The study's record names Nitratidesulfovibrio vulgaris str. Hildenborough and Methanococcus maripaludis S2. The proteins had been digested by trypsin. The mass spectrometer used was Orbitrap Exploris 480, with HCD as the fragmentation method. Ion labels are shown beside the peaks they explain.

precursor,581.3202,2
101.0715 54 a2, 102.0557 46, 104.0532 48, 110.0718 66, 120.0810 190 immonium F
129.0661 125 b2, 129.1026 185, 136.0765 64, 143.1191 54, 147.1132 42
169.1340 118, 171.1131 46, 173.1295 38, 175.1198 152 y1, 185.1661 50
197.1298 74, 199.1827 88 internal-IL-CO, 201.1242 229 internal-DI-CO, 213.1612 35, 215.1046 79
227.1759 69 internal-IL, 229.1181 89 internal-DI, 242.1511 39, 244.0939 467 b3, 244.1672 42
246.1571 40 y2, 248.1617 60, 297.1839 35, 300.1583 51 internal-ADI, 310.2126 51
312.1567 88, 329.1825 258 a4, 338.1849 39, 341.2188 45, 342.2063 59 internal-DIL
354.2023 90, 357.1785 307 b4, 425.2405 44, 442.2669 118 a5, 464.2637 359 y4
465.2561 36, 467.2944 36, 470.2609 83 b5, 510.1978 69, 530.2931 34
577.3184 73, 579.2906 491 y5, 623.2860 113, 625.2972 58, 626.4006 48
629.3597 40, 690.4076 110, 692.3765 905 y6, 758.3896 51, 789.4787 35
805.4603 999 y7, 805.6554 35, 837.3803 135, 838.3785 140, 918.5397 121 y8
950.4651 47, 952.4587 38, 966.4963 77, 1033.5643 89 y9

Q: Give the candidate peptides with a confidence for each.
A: GADILIDAFAR (prob. 99%)

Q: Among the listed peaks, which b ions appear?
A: b2, b3, b4 and b5.

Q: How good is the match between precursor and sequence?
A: Against the calculated m/z of 581.3168, the error is +5.9 ppm.

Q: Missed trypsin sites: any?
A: No site was missed.

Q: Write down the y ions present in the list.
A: y1, y2, y4, y5, y6, y7, y8 and y9.